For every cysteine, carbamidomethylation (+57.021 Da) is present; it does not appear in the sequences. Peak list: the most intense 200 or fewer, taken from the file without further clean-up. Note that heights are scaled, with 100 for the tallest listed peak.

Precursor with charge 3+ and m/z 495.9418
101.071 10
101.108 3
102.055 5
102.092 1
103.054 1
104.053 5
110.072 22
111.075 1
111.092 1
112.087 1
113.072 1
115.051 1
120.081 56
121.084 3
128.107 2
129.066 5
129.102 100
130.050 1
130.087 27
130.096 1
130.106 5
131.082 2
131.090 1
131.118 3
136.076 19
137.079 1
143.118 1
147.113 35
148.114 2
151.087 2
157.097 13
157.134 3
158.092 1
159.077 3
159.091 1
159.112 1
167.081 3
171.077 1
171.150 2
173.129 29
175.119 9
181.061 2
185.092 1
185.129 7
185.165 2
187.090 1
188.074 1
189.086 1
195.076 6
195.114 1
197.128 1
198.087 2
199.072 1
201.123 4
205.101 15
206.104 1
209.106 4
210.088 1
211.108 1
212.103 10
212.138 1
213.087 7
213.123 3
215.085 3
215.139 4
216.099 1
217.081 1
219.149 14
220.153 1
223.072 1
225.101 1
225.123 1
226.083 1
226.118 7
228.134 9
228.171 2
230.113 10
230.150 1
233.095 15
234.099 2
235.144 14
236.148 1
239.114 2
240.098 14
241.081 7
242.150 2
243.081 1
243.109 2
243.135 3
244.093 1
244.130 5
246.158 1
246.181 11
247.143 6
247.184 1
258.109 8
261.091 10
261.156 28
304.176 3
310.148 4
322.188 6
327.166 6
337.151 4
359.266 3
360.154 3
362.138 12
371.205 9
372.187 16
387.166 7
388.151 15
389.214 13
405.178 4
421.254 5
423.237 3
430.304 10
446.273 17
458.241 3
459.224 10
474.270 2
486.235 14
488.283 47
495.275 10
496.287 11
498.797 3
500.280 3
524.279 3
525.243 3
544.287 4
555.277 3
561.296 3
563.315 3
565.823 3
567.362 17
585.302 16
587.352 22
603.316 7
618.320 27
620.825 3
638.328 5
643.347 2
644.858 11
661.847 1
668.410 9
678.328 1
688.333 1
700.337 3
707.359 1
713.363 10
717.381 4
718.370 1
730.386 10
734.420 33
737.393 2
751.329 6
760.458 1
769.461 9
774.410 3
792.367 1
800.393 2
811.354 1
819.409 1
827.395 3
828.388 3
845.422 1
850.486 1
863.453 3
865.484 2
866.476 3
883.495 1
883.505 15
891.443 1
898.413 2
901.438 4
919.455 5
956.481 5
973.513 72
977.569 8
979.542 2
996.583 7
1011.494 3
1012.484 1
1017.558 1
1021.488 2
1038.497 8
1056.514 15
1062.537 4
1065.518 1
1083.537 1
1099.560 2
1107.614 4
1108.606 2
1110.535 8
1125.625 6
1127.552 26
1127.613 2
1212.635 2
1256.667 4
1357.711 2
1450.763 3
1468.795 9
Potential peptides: {"KTMEINTTHAIVK": "near certain"}
Modified residues: none
Elemental formula: C64H112N18O20S
Precursor mass error: +1.0 ppm
Matched intensity: 33%
Cleavages seen: 12 of 12
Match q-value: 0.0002
Measured neutral mass: 1484.804 Da
Order not fixed by the main ion series: none
Annotated peaks: 129.102 (y1-H2O), 147.113 (y1), 130.087 (y1-NH3), 1127.552 (b10), 110.072 (Imm-H), 567.362 (y5), 585.302 (b5-H2O), 883.505 (y8), 1056.514 (b9), 362.138 (TME internal), 246.181 (y2), 430.304 (y4), 668.410 (y6), 769.461 (y7), 1038.497 (b9-H2O), 1110.535 (b10-NH3), 603.316 (b5), 996.583 (y9), 1125.625 (y10), 322.188 (HAI internal), 104.053 (Imm-M), 421.254 (HAIV internal), 919.455 (b8), 102.055 (Imm-E), 1107.614 (y10-H2O), 1256.667 (y11), 310.148 (THA internal), 901.438 (b8-H2O), 101.108 (a1), 213.123 (b2-NH3), 359.266 (y3), 866.476 (y8-NH3), 423.237 (THAI internal), 555.277 (b10-H2O++), 700.337 (b6-NH3), 620.825 (b11++), 563.315 (y10++), 498.797 (y9++), 1099.560 (a10), 1357.711 (y12), 228.171 (y2-H2O), 800.393 (b7-H2O), 865.484 (y8-H2O), 247.184 (y2 isotope), 212.138 (b2-H2O), 230.150 (b2), 661.847 (b12-NH3++), 111.075 (Imm-H isotope)

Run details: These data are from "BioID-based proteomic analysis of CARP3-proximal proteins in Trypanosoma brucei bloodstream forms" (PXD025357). Sample source (organism): Trypanosoma brucei. Conditions of this sample: material: cells; time: bloodstream form. Digest: trypsin. Run on Q Exactive. Multiply charged fragments may be listed at their singly charged m/z, since the data were charge-deconvoluted.